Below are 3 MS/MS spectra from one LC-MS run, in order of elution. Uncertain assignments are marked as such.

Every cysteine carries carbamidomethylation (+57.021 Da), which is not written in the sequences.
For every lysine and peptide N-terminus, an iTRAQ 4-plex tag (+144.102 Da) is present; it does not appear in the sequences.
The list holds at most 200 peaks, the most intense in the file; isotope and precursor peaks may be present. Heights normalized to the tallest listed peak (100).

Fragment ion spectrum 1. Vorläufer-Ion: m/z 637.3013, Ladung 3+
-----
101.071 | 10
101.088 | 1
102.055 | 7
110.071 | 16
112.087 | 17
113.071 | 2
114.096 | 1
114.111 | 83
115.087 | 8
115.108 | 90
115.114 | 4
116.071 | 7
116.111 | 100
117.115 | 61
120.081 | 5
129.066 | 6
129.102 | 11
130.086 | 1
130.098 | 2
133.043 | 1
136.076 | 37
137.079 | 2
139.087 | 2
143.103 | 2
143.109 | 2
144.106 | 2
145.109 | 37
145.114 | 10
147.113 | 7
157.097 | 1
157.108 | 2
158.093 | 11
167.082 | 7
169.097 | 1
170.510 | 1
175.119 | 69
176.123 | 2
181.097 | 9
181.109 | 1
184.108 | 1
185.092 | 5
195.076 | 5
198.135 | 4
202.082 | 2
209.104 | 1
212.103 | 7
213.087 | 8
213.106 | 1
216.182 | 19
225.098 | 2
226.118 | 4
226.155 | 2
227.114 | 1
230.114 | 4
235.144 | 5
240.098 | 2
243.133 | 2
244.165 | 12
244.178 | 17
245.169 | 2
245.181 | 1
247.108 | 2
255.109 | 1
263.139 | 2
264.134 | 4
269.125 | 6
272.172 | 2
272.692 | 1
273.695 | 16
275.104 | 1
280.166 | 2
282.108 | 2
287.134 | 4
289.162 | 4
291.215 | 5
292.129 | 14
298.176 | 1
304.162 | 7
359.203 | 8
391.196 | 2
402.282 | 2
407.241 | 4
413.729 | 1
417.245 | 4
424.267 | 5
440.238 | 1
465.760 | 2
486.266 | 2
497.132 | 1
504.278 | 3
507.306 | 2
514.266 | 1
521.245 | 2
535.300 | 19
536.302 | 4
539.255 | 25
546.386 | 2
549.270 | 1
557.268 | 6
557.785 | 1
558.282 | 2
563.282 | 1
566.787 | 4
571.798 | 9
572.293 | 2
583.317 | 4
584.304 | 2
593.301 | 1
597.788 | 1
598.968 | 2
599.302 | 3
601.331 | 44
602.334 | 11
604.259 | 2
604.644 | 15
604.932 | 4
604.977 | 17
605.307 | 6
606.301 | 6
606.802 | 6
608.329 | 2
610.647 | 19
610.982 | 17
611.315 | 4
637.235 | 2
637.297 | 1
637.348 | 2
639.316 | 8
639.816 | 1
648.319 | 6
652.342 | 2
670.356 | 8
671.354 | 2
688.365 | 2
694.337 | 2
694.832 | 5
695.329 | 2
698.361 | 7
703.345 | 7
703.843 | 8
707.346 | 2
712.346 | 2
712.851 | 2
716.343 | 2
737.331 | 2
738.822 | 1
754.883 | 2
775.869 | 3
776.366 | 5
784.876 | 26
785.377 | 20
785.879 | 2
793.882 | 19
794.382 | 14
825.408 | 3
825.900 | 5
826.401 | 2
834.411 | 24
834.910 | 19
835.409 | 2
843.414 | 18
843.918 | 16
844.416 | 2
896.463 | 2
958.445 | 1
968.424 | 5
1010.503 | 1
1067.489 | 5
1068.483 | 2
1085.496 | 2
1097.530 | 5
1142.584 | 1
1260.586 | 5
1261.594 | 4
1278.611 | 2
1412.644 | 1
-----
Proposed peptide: VYQYSNSRS(ph)PSLER
Confidence: 85%
Also possible: VYQYS(ph)NSRSPSLER, 5%; VYQYSNS(ph)RSPSLER, 5%
Error: -1.7 ppm
Intensity explained: 62%
Taxon: Mus musculus
Measured neutral mass: 1908.882 Da
Residues the ladder does not order: S5-S9
Fragment assignments, taking the likeliest candidate: 101.071: Q immonium; 102.055: E immonium; 112.087: R-NH3 immonium; 114.111: reporter ion; 115.108: reporter ion; 115.114: reporter ion; 116.111: reporter ion; 117.115: reporter ion; 136.076: Y immonium; 137.079: Y immonium 13C; 145.109: tag ion; 157.097: int PS-CO; 157.108: y1-H2O; 158.093: y1-NH3; 167.082: int PS-H2O; 175.119: y1; 176.123: y1 13C; 185.092: int PS; 202.082: int SN; 216.182: a1; 243.133: int LE; 244.178: b1; 245.181: b1 13C; 264.134: int YQ-CO; 280.166: int PSL-H2O; 287.134: y2-NH3; 292.129: int YQ; 298.176: int PSL; 304.162: y2; 407.241: b2; 413.729: y7-H3PO4++; 417.245: y3; 486.266: y4-H2O; 504.278: y4; 507.306: a3; 514.266: y9-H3PO4++; 535.300: b3; 536.302: b3 13C; 557.785: y10-H3PO4++; 583.317: y5-H2O; 584.304: y5-NH3; 601.331: y5; 602.334: y5 13C; 604.644: p-H3PO4+++; 604.977: p-H3PO4+++ 13C; 605.307: p-H3PO4+++ 13C2; 606.301: b9-H3PO4++; 606.802: b9-H3PO4++ 13C; 639.316: y11-H3PO4++; 639.816: y11-H3PO4++ 13C; 670.356: y6-H3PO4; 671.354: y6-H3PO4 13C; 698.361: b4; 703.345: y12-H3PO4++; 703.843: y12-H3PO4++ 13C; 738.822: b11-NH3++; 754.883: b12-H3PO4++; 784.876: y13-H3PO4++; 785.377: y13-H3PO4++ 13C; 785.879: y13-H3PO4++ 13C2

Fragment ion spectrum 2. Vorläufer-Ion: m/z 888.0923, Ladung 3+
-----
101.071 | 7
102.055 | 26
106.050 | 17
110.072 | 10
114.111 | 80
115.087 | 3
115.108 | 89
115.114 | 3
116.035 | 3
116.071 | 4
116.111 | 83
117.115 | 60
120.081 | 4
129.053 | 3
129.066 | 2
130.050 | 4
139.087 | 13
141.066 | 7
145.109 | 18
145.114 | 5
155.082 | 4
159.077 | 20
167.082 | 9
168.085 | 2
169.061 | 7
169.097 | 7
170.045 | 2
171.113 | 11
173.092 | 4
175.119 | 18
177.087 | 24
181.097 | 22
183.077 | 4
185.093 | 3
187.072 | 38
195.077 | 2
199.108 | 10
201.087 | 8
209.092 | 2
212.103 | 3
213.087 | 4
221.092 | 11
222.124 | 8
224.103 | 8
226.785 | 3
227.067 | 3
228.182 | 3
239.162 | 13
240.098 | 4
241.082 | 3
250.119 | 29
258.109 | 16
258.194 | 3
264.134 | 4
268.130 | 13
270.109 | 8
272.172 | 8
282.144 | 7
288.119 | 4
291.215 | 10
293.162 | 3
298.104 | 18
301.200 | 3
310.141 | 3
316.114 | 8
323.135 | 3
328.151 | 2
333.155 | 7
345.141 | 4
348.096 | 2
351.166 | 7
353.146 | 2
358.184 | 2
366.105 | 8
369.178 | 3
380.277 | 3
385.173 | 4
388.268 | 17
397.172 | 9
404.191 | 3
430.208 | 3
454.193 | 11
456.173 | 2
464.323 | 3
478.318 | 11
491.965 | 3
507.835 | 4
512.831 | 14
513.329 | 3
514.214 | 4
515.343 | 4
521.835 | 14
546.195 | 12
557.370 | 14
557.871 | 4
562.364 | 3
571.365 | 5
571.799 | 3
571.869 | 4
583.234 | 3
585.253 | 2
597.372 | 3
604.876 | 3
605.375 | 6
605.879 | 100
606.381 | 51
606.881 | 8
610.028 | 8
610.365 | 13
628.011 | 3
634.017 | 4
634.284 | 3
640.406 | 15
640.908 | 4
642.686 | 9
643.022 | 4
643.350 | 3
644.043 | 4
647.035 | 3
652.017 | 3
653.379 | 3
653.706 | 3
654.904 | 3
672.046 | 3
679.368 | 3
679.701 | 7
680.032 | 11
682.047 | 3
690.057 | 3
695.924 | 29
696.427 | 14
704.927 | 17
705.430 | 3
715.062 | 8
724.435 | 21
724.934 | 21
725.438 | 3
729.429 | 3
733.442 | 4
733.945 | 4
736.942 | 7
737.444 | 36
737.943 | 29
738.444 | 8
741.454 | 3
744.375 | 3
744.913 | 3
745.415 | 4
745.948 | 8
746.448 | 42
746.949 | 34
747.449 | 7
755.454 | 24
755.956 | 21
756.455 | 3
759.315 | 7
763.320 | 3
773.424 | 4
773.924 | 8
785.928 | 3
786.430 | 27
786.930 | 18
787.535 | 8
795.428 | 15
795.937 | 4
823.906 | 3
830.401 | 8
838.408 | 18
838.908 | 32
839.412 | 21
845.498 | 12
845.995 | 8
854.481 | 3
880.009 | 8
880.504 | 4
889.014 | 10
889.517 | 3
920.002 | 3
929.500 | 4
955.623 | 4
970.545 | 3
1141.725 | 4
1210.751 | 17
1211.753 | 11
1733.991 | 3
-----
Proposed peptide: ITRKPASVS(ph)PTTPTS(ph)PTEGEAS
Confidence: 75%
Also possible: ITRKPASVS(ph)PTT(ph)PTSPTEGEAS, 10%; ITRKPASVS(ph)PTTPT(ph)SPTEGEAS, 5%; ITRKPASVS(ph)PTTPTSPT(ph)EGEAS, 5%
Taxon: Mus musculus
Measured neutral mass: 2661.255 Da
Fragment assignments, taking the likeliest candidate: 102.055: E immonium; 106.050: y1; 114.111: reporter ion; 115.108: reporter ion; 115.114: reporter ion; 116.111: reporter ion; 117.115: reporter ion; 145.109: tag ion; 159.077: y2-H2O; 177.087: y2; 240.098: int GEA-H2O; 258.109: int GEA; 258.194: b1; 288.119: y3-H2O; 298.104: int EGE-H2O; 310.141: int PTE-H2O; 316.114: int EGE; 328.151: int PTE; 345.141: y4-H2O; 348.096: int S(ph)PT-H2O; 366.105: int S(ph)PT; 385.173: int PTEG; 478.318: b6++; 512.831: b7-H2O++; 513.329: b7-H2O++ 13C; 514.214: int PTEGE; 515.343: b3; 521.835: b7++; 562.364: b8-H2O++; 571.365: b8++; 571.869: b8++ 13C; 585.253: int PTEGEA; 605.879: b9-H3PO4++; 606.381: b9-H3PO4++ 13C; 606.881: b9-H3PO4++ 13C2; 704.927: b11-H3PO4++; 705.430: b11-H3PO4++ 13C; 744.913: b11-H2O++; 745.415: b11-NH3++; 755.454: b12-H3PO4++; 755.956: b12-H3PO4++ 13C; 756.455: b12-H3PO4++ 13C2; 759.315: y8-H3PO4; 787.535: b4; 795.428: b12-H2O++; 795.937: b12-H2O++ 13C; 955.623: b6; 1141.725: b8; 1210.751: b9-H3PO4; 1211.753: b9-H3PO4 13C

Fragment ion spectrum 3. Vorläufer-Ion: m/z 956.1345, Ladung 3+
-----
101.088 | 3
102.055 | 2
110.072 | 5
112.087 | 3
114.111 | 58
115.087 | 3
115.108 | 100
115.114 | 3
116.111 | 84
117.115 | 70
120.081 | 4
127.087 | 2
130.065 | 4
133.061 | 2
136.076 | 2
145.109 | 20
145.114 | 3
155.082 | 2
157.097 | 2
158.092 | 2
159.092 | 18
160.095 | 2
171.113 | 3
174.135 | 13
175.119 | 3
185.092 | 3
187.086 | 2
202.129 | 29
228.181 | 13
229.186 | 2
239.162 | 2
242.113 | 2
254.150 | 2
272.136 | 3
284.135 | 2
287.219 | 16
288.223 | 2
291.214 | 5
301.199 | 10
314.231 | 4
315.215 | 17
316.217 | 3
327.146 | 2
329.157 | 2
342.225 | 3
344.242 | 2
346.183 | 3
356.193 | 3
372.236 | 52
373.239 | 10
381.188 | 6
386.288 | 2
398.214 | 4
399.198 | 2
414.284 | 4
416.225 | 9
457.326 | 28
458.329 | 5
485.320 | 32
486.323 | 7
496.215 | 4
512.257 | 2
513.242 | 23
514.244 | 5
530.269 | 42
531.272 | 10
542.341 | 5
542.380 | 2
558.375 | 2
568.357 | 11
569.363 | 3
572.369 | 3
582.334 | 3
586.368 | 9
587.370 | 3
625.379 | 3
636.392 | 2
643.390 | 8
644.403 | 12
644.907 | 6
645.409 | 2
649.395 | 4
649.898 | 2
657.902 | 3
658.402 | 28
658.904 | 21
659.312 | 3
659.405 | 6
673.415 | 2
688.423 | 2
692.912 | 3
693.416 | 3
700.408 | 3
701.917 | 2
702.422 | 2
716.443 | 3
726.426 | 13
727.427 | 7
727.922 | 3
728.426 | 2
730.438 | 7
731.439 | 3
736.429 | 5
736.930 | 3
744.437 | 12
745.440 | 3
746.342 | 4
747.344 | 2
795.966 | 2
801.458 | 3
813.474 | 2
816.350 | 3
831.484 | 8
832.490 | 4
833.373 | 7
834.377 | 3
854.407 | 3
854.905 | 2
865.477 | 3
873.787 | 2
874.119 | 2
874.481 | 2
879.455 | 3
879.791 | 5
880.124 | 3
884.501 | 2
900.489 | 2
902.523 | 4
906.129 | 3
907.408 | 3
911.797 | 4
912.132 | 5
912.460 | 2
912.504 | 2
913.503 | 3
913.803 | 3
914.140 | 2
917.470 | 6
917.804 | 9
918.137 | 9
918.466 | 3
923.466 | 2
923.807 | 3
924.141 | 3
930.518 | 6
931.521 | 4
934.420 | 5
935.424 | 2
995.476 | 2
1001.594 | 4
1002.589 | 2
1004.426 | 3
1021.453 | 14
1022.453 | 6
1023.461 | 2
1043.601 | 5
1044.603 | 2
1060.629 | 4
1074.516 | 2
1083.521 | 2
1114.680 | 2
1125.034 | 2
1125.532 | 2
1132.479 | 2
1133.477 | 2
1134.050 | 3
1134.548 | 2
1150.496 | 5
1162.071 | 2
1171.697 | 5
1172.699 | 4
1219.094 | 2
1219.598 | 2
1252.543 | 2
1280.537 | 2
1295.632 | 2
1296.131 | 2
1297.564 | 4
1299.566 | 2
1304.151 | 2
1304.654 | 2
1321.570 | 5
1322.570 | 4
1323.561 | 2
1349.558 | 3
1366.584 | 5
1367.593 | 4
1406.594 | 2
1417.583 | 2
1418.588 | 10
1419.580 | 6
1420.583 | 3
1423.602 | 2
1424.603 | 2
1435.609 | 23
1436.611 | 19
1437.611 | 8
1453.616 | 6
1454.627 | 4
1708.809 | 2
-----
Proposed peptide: GLGLTGTWLKS(ph)SFESTSSEPSGRN
Confidence: 55%
Also possible: GLGLTGTWLKSS(ph)FESTSSEPSGRN, 45%
Taxon: Mus musculus
Measured neutral mass: 2865.382 Da
Fragment assignments, taking the likeliest candidate: 102.055: E immonium; 112.087: R-NH3 immonium; 114.111: reporter ion; 115.108: reporter ion; 115.114: reporter ion; 116.111: reporter ion; 117.115: reporter ion; 120.081: F immonium; 133.061: y1; 145.109: tag ion; 157.097: int PS-CO; 159.092: W immonium; 160.095: W immonium 13C; 171.113: int LG; 174.135: a1; 185.092: int PS; 202.129: b1; 242.113: int PSG; 272.136: y2-NH3; 287.219: a2; 288.223: a2 13C; 315.215: b2; 316.217: b2 13C; 329.157: y3-NH3; 344.242: a3; 346.183: y3; 372.236: b3; 373.239: b3 13C; 386.288: int LK; 398.214: int PSGR; 457.326: a4; 458.329: a4 13C; 485.320: b4; 486.323: b4 13C; 512.257: y5-H2O; 513.242: y5-NH3; 514.244: y5-NH3 13C; 530.269: y5; 531.272: y5 13C; 558.375: a5; 568.357: b5-H2O; 569.363: b5-H2O 13C; 572.369: int WLK; 586.368: b5; 587.370: b5 13C; 625.379: b6-H2O; 643.390: b6; 649.395: b10-H2O++; 649.898: b10-H2O++ 13C; 658.402: b10++; 658.904: b10++ 13C; 659.312: y6; 659.405: b10++ 13C2; 673.415: int TWLK; 692.912: b11-H3PO4++; 693.416: b11-H3PO4++ 13C; 716.443: a7; 726.426: b7-H2O; 727.427: b7-H2O 13C; 728.426: b7-H2O 13C2; 736.429: b12-H3PO4++; 736.930: b12-H3PO4++ 13C; 744.437: b7; 745.440: b7 13C; 746.342: y7; 747.344: y7 13C; 816.350: y8-NH3; 833.373: y8; 834.377: y8 13C; 874.481: b14-H3PO4++; 902.523: a8; 912.504: b8-H2O; 913.503: b8-H2O 13C; 923.466: b14++; 930.518: b8; 931.521: b8 13C; 934.420: y9; 935.424: y9 13C; 1004.426: y10-NH3; 1021.453: y10; 1022.453: y10 13C; 1023.461: y10 13C2; 1043.601: b9; 1044.603: b9 13C; 1132.479: y11-H2O; 1133.477: y11-NH3; 1150.496: y11; 1280.537: y12-NH3; 1297.564: y12; 1366.584: y13-H2O; 1367.593: y13-H2O 13C; 1453.616: y14-H3PO4; 1454.627: y14-H3PO4 13C

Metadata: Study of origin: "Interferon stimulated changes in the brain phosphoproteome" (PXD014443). The sample originates from Mus musculus. The sample: material: primary astrocytes; extract: singly phosphorylated peptides; fraction: 2. Protease for the digest: trypsin. Acquired on Q Exactive.